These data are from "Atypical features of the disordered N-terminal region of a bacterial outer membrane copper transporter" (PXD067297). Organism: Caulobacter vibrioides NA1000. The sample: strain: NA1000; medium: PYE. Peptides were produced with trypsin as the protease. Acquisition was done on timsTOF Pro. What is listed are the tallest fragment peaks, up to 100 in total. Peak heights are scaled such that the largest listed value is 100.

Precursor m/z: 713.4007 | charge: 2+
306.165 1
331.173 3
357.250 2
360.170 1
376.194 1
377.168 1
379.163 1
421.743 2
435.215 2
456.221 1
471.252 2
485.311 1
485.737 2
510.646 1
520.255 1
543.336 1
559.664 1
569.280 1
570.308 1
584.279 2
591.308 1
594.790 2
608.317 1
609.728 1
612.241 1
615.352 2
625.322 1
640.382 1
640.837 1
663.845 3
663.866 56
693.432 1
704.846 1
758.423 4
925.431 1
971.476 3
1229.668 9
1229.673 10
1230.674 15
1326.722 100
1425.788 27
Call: VPPGGFIAMAQPLK, probability 0.90
Molecular formula: C67H108N16O16S
Error: +1.3 ppm
Bonds covered: 5 of 13
From protein: Cytochrome c1 (CCNA_00507, A0A0H3C704)
Stretches of unproven order: P3-I7, A8-A10, P12-K14
What each peak is: 357.250 y3 | 485.311 y4 | 663.866 y13 2+ | 758.423 y7 | 1229.673 y12 | 1326.722 y13 | 1425.788 prec